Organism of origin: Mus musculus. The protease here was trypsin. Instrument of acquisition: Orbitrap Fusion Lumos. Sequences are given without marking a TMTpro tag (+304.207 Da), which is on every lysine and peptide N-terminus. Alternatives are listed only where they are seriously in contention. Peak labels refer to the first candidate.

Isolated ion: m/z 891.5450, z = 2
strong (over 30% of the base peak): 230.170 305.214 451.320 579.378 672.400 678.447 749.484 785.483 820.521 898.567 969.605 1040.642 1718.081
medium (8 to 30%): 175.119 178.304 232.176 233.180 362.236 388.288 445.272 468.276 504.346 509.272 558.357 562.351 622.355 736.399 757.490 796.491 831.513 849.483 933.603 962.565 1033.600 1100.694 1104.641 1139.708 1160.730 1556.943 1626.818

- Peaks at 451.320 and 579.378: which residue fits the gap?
  gap=128.058; residue=glutamine (Q); residue mass=128.059

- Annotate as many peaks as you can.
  {"305.214": "tag ion", "362.236": "b1+", "445.272": "b2-CH4SO+", "451.320": "y1+", "509.272": "b2+", "558.357": "b3-CH4SO+", "562.351": "y2-NH3+", "579.378": "y2+", "622.355": "b3+", "672.400": "b4-CH4SO+", "678.447": "y3+", "736.399": "b4+", "749.484": "y4+", "785.483": "b5-CH4SO+", "820.521": "y5+", "849.483": "b5+", "898.567": "b6-CH4SO+", "933.603": "y6+", "962.565": "b6+", "969.605": "b7-CH4SO+", "1033.600": "b7+", "1040.642": "b8-CH4SO+", "1104.641": "b8+", "1139.708": "b9-CH4SO+", "1160.730": "y8+"}

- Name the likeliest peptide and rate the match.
  GM[Oxidation]INIIAAVQK
Confidence: 99%

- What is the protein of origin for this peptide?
  Receptor-type tyrosine-protein phosphatase alpha (Ptpra, P18052), residues 735 to 745.